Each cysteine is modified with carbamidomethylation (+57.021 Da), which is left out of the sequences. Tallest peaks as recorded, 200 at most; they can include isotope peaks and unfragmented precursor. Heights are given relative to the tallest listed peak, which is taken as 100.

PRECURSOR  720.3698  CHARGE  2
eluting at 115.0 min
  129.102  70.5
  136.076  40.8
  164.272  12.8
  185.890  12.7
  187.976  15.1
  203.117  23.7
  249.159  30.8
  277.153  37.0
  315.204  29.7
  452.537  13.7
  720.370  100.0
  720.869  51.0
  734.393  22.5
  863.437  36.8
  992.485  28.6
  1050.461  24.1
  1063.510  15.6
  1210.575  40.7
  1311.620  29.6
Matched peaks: y_6 734.393 | y_7 +E 863.437 | y_8 +E 992.485 | y_9 +A 1063.510 | y_10 +F 1210.575 | y_11 +T 1311.620 | prec^2 720.370 | prec^2+i 720.869
Peptide call: KTFAEEVNQAFR
Assignment confidence: confident
Calculated mass: 1438.7205 Da; Intensity explained: 51%; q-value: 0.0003; Order not fixed by the main ion series: V7-R12

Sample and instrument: Organism: Physcomitrium patens. Experimental condition: material: protonema; treatment: high light; time: 1 h; mixed genotypes: wild type background (plastid roGFP2 sensor line) and gr1 knockout. The proteins had been digested by trypsin. Setup: Q Exactive, HCD.